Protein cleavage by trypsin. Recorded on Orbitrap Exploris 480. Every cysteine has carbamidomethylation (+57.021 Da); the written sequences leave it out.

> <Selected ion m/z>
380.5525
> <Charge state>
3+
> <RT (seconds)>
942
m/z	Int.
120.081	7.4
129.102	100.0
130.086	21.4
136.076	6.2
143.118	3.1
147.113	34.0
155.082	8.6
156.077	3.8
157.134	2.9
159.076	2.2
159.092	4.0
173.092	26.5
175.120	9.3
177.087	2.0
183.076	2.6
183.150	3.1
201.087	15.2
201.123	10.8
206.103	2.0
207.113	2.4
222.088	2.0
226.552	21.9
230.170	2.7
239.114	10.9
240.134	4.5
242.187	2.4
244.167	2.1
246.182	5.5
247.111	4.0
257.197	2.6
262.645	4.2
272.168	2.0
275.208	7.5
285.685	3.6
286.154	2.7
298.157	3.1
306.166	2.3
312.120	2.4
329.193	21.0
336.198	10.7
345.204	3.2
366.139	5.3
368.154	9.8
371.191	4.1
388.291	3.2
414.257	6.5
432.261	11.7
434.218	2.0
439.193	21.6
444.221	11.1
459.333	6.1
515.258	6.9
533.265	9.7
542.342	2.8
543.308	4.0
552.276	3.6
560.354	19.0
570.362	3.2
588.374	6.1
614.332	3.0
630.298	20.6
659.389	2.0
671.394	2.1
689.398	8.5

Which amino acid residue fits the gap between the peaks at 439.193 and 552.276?
A difference of 113.083 is observed; it matches leucine or isoleucine (L/I), residue mass 113.084.

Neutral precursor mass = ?
It comes to 1138.636 Da, via (m/z − 1.00728) × 3.

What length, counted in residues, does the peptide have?
Its length is 10 residues.

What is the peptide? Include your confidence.
THEAIEAIKK
Match probability: 0.99

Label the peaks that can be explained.
y1: 147.113
y2: 275.208
y3: 388.291
y4: 459.333
y4^2: 230.170
y5: 588.374
b2: 239.114
b3: 368.154
b4: 439.193
b5: 552.276
y1-18: 129.102
y1-17: 130.086
y2-18: 257.197
y5-18: 570.362
y5-18^2: 285.685

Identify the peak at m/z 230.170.
The ion at m/z 230.170 is y4^2, corresponding to the last 4 residues (AIKK), charge 2+.